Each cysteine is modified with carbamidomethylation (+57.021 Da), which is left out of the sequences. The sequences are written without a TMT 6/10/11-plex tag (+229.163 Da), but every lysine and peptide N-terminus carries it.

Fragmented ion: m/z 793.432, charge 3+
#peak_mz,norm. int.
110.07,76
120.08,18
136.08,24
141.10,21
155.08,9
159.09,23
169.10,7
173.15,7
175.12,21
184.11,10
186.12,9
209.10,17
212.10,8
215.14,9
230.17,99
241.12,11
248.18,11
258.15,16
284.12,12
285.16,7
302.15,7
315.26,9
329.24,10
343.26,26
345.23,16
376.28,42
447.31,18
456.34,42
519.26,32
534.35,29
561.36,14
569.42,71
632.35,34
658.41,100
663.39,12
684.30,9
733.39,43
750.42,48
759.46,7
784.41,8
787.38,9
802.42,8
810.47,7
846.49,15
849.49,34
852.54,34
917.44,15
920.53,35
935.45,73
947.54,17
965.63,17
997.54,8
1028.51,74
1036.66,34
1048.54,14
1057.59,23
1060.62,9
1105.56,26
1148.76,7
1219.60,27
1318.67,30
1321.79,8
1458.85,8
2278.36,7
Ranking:
1. SSDITSDLGNVLTSTPNAK	99%
Modified residues: only the fixed ones
Formula: C95[13C]8H174N24[15N]2O37
Monoisotopic mass: 2377.2742 Da
Matched intensity: 41%
Cleavages seen: 15 of 18
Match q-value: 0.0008
Order not shown by the fragments: S1-D3, S6-D7
Marked peaks: tag ion (230.17), int. LGN (285.16), y1 (376.28), y2 (447.31), b3 (519.26), y3 (561.36), b4 (632.35), y4 (658.41), b5 (733.39), y5 (759.46), b6-H2O (802.42), y6 (846.49), b7-H2O (917.44), b7 (935.45), y7 (947.54), b8 (1048.54), y8 (1060.62), b9 (1105.56), b10 (1219.60), b11 (1318.67)

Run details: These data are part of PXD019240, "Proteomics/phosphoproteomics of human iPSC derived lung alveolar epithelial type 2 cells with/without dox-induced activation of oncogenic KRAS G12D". The sample derives from Homo sapiens. Conditions of this sample: strain: iPSC line with NKX2-1 GFP and SFTPC tdTomato reporters; material: iPSC-derived alveolar epithelial type 2 cells; genotype: doxycycline-inducible KRAS G12D in AAVS1; extract: whole proteome; tmt mix: doxycycline vs vehicle. Enzymatic digestion was performed using trypsin. Instrument used: Q Exactive HF-X. Multiply charged fragments may be listed at their singly charged m/z, since the data were charge-deconvoluted.